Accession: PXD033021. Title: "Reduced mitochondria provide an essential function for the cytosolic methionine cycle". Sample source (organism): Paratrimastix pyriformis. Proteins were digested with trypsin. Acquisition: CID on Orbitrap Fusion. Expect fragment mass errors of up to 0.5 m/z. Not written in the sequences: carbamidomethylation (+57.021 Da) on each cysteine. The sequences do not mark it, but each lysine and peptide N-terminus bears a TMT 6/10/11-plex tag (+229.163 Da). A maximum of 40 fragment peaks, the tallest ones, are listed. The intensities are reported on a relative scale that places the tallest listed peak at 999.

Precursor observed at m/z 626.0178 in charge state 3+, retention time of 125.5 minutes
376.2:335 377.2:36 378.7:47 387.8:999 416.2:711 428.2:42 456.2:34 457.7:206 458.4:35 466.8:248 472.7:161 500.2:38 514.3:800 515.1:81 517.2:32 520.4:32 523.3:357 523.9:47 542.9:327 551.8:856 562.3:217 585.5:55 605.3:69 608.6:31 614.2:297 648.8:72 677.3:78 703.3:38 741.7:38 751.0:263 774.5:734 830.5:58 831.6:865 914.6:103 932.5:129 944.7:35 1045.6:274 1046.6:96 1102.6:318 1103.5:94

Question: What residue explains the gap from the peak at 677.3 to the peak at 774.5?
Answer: Taking the difference yields 97.2, in agreement with proline (P), residue mass 97.1.

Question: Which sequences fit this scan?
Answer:
* SLSWQTLGPDWK | 99%

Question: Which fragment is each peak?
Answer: {"376.2": "y1", "562.3": "y2", "677.3": "y3", "774.5": "y4", "387.8": "y4(2+)", "944.7": "y6", "472.7": "y6(2+)", "517.2": "b3", "703.3": "b4", "932.5": "b6", "466.8": "b6(2+)", "1102.6": "b8", "551.8": "b8(2+)", "751.0": "b11(2+)", "914.6": "b6-18", "457.7": "b6-18(2+)", "542.9": "b8-18(2+)", "648.8": "b10-18(2+)", "416.2": "y5(2+) or b5(2+)", "514.3": "b7-18(2+) or y7-18(2+)", "523.3": "y7(2+) or b7(2+)", "831.6": "y5 or b5", "1045.6": "y7 or b7", "377.2": "y1 M+1", "1103.5": "b8 M+1"}